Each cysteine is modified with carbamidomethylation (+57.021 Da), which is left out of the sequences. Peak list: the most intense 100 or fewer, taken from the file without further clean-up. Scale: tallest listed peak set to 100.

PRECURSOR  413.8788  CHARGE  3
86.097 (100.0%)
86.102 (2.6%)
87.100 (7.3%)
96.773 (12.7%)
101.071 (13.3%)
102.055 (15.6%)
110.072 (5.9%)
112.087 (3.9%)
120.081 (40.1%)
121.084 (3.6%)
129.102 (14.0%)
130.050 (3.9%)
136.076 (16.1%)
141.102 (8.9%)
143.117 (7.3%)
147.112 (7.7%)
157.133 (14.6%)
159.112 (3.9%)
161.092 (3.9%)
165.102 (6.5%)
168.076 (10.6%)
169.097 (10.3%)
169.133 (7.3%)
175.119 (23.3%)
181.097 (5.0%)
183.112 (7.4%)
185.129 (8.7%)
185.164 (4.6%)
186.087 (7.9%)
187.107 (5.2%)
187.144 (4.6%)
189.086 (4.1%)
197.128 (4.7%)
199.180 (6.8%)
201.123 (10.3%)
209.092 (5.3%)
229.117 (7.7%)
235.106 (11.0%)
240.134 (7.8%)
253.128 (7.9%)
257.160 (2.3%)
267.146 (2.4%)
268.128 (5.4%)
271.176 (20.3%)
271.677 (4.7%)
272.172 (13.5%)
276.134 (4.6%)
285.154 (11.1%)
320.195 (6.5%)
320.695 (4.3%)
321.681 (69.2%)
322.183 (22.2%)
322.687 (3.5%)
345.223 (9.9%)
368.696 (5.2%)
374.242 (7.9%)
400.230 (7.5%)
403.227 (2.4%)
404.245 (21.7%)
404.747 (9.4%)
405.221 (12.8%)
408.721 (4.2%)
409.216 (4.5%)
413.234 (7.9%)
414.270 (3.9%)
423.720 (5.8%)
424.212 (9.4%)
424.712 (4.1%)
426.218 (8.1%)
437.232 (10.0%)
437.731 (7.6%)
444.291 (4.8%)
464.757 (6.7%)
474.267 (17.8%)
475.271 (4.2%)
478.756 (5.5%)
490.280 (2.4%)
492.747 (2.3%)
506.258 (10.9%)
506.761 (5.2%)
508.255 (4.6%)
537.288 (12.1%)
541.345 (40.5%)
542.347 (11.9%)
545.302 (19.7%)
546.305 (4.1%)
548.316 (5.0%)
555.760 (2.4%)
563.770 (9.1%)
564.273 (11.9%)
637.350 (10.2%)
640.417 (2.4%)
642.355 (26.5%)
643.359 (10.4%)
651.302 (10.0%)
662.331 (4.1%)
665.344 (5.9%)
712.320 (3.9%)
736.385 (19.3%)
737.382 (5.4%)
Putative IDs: {"LDFQAQHQPR": 0.99}
Modifications: none
Theoretical neutral mass: 1238.6156 Da
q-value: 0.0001
Observed mass: 1238.615 Da
Peak assignments:
175.119	y1
272.172	y2
400.230	y3
537.288	y4
665.344	y5
736.385	y6
368.696	y6²⁺
506.258	y8²⁺
563.770	y9²⁺
229.117	b2
424.212	y7-NH3²⁺
201.123	a2
86.097	Imm-L/I
101.071	Imm-Q
110.072	Imm-H
112.087	Imm-R-NH3
120.081	Imm-F
87.100	Imm-L/I 13C
121.084	Imm-F 13C
424.712	y7-NH3²⁺ 13C
506.761	y8²⁺ 13C
564.273	y9²⁺ 13C
737.382	y6 13C
Likely interfering peptide: QGVPVAVR/2 at m/z 413.25, with b2 186.087, b3 285.154, y3 345.223, y4 444.291, y5 541.345, y6 640.417

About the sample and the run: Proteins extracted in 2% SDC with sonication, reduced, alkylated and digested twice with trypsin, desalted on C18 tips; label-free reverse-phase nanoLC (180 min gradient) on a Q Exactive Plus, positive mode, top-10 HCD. The sample: organism: Synechococcus; treatment: cyanophage infection. The proteins underwent trypsin digestion. Fragmentation was done with HCD.